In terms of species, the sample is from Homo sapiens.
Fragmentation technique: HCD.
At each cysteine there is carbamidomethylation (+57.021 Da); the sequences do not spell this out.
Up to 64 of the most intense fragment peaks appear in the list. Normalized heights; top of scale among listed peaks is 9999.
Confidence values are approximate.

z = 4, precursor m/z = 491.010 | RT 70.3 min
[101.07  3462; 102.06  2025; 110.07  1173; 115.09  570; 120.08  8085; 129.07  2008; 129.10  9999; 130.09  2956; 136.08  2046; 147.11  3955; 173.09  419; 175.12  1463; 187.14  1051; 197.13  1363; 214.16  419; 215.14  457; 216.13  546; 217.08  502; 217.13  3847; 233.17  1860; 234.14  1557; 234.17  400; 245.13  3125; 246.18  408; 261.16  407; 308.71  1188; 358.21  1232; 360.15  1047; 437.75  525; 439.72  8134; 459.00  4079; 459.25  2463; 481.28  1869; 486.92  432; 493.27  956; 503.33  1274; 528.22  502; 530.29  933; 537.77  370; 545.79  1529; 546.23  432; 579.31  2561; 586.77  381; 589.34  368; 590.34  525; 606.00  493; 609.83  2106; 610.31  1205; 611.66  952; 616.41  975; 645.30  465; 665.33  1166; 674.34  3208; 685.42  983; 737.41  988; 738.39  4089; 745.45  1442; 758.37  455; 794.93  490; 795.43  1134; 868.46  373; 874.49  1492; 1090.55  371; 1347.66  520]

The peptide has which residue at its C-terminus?
Lysine [K].

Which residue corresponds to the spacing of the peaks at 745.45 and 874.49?
Difference 129.04, in line with glutamate (E) (residue mass 129.04).

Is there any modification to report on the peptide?
Modifications to report: none.

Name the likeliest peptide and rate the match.
GAPFLKEGASEEEIRLSK
Estimated probability: 90%
Lower-ranked matches: n/a

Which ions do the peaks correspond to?
101.07 a_2; 102.06 E immonium; 120.08 F immonium; 129.07 b_2; 129.10 y_1-H2O; 130.09 y_1-NH3; 147.11 y_1; 216.13 y_2-H2O; 217.08 int. SE; 217.13 int. PF-CO; 233.17 int. FL-CO; 234.14 y_2; 245.13 int. PF; 261.16 int. FL; 308.71 y_5++; 358.21 int. PFL; 437.75 y_7++; 459.00 y_16++++; 459.25 y_16++++ isotope; 493.27 y_8-H2O++; 503.33 y_4; 530.29 y_14+++; 545.79 y_9++; 579.31 y_15+++; 609.83 y_11++; 611.66 y_16+++; 616.41 y_5; 665.33 y_12-H2O++; 674.34 y_12++; 738.39 y_13++; 745.45 y_6; 794.93 y_14++; 868.46 y_15++; 874.49 y_7; 1347.66 y_12